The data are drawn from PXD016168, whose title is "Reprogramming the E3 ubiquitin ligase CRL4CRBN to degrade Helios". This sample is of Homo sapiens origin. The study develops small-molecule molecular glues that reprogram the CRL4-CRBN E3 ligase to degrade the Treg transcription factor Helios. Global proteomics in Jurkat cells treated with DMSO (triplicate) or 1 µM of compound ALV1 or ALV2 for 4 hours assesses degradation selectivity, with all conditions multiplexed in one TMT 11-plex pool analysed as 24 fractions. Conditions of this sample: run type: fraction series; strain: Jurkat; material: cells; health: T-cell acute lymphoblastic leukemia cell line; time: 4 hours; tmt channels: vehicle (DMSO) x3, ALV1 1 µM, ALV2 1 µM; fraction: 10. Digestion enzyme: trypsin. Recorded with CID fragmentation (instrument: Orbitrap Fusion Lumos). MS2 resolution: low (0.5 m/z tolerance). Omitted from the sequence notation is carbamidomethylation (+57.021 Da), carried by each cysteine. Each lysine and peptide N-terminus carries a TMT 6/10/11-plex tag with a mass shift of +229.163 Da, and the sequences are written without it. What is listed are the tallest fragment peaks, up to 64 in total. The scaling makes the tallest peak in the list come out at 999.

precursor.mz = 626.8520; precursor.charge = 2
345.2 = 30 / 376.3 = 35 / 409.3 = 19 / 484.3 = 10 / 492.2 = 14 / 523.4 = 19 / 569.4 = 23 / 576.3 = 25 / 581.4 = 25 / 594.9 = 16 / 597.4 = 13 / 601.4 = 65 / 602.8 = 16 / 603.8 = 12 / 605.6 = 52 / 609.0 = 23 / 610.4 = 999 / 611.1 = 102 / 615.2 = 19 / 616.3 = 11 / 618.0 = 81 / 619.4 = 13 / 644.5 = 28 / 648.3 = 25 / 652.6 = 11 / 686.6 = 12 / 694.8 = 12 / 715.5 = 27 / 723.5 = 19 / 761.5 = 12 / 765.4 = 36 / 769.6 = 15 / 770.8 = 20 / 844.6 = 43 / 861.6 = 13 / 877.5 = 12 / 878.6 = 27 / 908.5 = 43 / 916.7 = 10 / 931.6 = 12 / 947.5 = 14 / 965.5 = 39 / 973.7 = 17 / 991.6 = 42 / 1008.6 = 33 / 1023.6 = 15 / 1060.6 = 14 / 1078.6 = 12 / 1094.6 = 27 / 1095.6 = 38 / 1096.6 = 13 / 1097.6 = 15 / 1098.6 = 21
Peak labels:
mz,ion
648.3,y_5
908.5,y_7
345.2,b_1
765.4,b_4
878.6,b_5
965.5,b_6
618.0,precursor-H2O²⁺
Top candidate: DFLCISLR
Conf.: fairly confident
Other candidates: -
Elemental formula: C53[13C]4H94N13[15N]O15S
Error: +3.7 ppm
From protein: F-box only protein 38 (FBXO38, Q6PIJ6)
Protein positions: 228-235
Taxon: Homo sapiens
Precursor neutral mass: 1251.689 Da